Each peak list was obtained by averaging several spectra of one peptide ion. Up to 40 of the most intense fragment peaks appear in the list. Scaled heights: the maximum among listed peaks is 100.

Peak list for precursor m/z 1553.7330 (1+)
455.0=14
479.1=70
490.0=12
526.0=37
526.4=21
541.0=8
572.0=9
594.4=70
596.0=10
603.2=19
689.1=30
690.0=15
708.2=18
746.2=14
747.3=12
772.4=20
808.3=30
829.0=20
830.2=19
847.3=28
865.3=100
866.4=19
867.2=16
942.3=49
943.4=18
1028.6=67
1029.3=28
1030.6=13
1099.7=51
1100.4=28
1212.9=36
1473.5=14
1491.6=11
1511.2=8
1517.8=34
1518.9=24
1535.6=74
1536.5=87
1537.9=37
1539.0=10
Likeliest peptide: Q[Gln->pyro-Glu]TEIAYGTLDSGSTK (confidence 0.99)
PTMs: cyclisation to pyroglutamate on Q1; Formula: C66H104N16O27; Cleavages seen: 6 of 14
Peak annotations: 455.0 -> b4, 479.1 -> y5, 526.0 -> b5, 594.4 -> y6, 689.1 -> b6 or y7-H2O, 746.2 -> b7, 808.3 -> y8, 847.3 -> b8 or y9-H2O, 865.3 -> y9, 866.4 -> y9 iso1, 942.3 -> b9-H2O, 943.4 -> b9-H2O iso1, 1028.6 -> y10, 1099.7 -> y11, 1535.6 -> precursor-H2O

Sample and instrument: The sample was sourced from Rattus norvegicus. Fragmentation | CID. Fragment m/z values are accurate only to about 0.5.